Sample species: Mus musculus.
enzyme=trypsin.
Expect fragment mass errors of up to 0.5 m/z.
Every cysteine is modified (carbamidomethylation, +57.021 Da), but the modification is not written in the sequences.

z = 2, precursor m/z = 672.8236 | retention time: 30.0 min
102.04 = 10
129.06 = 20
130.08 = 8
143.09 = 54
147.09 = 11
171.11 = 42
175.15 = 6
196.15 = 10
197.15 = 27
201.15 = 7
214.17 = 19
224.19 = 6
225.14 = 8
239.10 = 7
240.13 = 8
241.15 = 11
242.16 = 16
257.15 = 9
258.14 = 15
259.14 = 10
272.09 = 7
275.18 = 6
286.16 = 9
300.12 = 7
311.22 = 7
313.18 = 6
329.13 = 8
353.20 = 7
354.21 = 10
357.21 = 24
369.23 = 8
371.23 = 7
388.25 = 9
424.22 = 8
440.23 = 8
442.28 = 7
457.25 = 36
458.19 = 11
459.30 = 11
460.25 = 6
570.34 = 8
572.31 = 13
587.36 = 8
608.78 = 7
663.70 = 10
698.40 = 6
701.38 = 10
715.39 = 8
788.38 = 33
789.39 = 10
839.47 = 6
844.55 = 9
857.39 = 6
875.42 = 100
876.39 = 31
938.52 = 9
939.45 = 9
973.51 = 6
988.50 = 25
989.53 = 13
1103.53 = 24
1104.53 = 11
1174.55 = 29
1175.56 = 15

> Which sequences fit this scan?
{"AVADISSEDQGPR": "99%"}

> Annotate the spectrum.
mz,ion
143.09,a2
171.11,b2
175.15,y1
214.17,a3
224.19,b3-18
225.14,b3-17
242.16,b3
272.09,y2
311.22,y3-18
329.13,y3
357.21,b4
440.23,y4-17
442.28,a5
457.25,y4
458.19,y4 13C
572.31,y5
663.70,parent-18^2+
701.38,y6
788.38,y7
789.39,y7 13C
857.39,y8-18
875.42,y8
876.39,y8 13C
988.50,y9
989.53,y9 13C
1103.53,y10
1104.53,y10 13C
1174.55,y11
1175.56,y11 13C

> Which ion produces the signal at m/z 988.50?
The peak at m/z 988.50 comes from y9, that is, the last 9 residues (ISSEDQGPR), charge 1+.

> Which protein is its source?
Zinc fingers and homeoboxes protein 3 (Zhx3, Q8C0Q2), residues 888 to 900.

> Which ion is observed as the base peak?
The identity of the m/z 875.42 peak is y8: the last 8 residues (SSEDQGPR), charge 1+.